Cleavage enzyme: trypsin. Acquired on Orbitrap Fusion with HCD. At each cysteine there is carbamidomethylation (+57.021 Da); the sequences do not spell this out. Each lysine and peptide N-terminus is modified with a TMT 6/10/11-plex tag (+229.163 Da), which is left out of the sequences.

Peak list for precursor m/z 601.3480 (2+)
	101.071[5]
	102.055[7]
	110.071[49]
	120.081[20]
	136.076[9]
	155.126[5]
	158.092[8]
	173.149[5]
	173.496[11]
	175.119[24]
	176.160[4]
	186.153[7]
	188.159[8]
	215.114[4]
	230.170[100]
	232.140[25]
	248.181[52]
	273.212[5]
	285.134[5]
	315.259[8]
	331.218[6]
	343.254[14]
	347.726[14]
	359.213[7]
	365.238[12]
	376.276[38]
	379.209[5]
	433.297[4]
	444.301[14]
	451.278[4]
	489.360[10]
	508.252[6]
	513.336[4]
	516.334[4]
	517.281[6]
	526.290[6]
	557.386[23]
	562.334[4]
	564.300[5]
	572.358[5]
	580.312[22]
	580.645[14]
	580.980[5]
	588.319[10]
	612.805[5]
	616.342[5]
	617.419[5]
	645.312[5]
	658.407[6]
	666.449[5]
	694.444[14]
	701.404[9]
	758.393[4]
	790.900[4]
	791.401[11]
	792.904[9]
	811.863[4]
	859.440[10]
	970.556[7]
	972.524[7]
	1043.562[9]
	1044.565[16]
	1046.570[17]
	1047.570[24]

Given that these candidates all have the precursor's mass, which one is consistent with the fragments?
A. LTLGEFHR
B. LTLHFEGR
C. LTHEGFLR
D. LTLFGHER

B, peptide LTLHFEGR.

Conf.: very high
Fragment assignments: cleaved tag at 230.170, imm(H) at 110.071, y2 at 232.140, y1 at 175.119, b3 at 557.386, imm(F) at 120.081, b4 at 694.444, b4^2 at 347.726, b1 at 343.254, b2 at 444.301, y7 at 859.440, a1 at 315.259, y1-NH3 at 158.092, imm(E) at 102.055, b6 at 970.556, y4 at 508.252, a4 at 666.449, y5 at 645.312, y6 at 758.393, y2-NH3 at 215.114